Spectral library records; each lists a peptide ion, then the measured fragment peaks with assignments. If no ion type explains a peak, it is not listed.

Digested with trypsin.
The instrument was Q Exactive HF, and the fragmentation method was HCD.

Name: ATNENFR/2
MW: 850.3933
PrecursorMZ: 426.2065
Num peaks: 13
102.0555 18 E immonium
112.0874 11 R-NH3 immonium
120.0811 49 F immonium
145.0973 56 a2
155.0816 18 b2-H2O
158.0926 16 y1-NH3
173.0923 28 b2
175.1192 64 y1
322.1876 11 y2
436.2297 20 y3
565.2731 20 y4
662.2897 16 y5-NH3
679.3161 100 y5
Conf.: firm, 99%

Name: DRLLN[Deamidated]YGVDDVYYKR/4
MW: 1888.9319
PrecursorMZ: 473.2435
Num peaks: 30
112.0873 4 R-NH3 immonium
129.1025 55 internal-GV-CO
136.0759 100 Y immonium
157.0974 10 internal-GV
158.0926 5 y1-NH3
175.1192 35 y1
201.1236 7 internal-LN[Deamidated]-CO
221.0923 4 internal-YG
229.1185 5 internal-LN[Deamidated]
231.0614 6 internal-DD
255.1089 7 b2-NH3
272.1242 4 internal-GVD
272.1355 12 b2
303.2140 4 y2
330.1295 8 internal-VDD
357.2247 4 a3
364.7083 6 y5^2
385.2196 15 b3
422.2219 6 y6^2
466.2775 10 y3
479.7354 16 y7^2
498.3035 14 b4
529.2694 5 y8^2
557.7803 11 y9^2
613.3304 43 b5
629.3403 29 y4
728.4092 9 y5
833.4162 5 b7
843.4358 8 y6
958.4619 17 y7
Conf.: firm, 99%